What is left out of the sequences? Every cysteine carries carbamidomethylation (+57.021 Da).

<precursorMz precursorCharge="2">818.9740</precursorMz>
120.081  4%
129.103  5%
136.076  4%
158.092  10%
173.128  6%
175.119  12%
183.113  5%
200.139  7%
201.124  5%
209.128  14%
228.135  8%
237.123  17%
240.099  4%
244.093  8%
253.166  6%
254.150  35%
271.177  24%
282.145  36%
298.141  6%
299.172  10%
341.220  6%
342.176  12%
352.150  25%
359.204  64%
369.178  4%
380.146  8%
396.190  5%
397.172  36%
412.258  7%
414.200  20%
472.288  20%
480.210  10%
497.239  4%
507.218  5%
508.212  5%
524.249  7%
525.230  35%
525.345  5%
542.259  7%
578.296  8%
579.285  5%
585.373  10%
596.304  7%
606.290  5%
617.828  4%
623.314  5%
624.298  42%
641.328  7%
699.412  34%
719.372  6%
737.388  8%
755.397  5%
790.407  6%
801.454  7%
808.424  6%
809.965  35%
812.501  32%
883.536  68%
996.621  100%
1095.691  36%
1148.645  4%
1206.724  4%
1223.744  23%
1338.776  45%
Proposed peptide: none found
Observed mass: 1635.933 Da

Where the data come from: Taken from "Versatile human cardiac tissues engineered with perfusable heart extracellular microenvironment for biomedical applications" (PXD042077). Material from Sus scrofa domesticus was analysed. The sample: material: decellularized heart extracellular matrix hydrogel. The digest was prepared with trypsin. Tandem mass spectra were obtained on Q Exactive HF by means of HCD fragmentation.